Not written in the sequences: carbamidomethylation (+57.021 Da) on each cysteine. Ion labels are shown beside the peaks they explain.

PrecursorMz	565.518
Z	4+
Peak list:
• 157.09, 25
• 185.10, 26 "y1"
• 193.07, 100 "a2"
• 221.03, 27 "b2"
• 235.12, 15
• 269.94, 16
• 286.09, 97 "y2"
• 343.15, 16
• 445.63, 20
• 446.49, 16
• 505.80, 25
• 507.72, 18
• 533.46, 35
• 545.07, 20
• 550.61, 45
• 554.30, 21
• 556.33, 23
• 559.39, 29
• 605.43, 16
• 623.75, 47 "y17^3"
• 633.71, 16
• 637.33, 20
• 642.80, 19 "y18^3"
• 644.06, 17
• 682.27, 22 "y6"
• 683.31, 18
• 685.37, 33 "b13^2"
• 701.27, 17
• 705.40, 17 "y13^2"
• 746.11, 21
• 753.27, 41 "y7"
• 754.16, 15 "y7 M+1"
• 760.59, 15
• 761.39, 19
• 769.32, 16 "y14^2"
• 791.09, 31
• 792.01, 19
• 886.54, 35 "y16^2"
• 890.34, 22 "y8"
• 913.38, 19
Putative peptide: GYLGPPHQGPPMHHASGHDTR[+10.0083]
Estimated probability: 0.99
PTMs: a heavy SILAC label on R21 | Elemental formula: C91[13C]6H141N29[15N]4O28S | Share of listed intensity explained: 48% | Backbone bonds with an ion: 11 of 20 | From protein: Cleavage stimulation factor subunit 2 tau variant (CSTF2T, Q9H0L4) | Location: 353-373 | Organism: Homo sapiens | Measured neutral mass: 2258.043 Da | Order not shown by the fragments: G1-Y2, P6-H7, G9-H13, S16-D19

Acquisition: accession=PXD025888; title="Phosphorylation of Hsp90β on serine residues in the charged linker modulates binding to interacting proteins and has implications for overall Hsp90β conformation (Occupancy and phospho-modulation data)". Sample species: Homo sapiens. Acquired on Orbitrap Fusion. Low-resolution MS/MS; allow 0.5 m/z on fragment masses.